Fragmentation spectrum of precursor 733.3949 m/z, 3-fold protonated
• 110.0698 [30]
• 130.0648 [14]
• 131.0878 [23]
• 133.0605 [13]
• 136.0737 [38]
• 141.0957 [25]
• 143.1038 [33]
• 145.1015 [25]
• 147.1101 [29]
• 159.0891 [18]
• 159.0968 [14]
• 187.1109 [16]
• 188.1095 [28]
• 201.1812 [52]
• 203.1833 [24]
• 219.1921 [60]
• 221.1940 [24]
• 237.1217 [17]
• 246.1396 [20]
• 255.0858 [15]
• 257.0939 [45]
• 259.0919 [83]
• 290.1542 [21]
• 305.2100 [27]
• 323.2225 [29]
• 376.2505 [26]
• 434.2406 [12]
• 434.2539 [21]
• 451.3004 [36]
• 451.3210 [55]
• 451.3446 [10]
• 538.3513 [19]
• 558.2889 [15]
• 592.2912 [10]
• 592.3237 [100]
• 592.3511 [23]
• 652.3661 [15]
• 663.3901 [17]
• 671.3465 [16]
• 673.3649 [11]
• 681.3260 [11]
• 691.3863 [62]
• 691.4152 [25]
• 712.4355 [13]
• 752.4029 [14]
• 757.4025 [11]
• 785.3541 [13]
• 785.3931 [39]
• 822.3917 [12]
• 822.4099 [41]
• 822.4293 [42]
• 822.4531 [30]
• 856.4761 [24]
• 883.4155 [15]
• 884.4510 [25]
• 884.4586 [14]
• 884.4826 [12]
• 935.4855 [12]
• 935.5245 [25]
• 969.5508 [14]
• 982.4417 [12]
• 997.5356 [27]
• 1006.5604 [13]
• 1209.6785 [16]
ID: RDGQTLNVLVTYDANSK(+304.21) (likely)
Annotated peaks: 136.07 (immonium Y), 451.32 (y_1+), 538.35 (y_2+), 592.32 (y_8-H2O++), 671.35 (b_6+), 785.39 (b_7+), 822.41 (b_15-NH3++), 884.46 (b_8+), 935.52 (y_14++), 969.55 (a_9+), 997.54 (b_9+)

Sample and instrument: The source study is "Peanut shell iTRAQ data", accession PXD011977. Material from Arachis hypogaea was analysed. Sample details: run type: fraction series; material: shell; extract: high-pH reversed-phase peptide fraction; itraq channels: mixed treatment conditions. Enzyme used for proteolysis: trypsin. The instrument was TripleTOF 5600.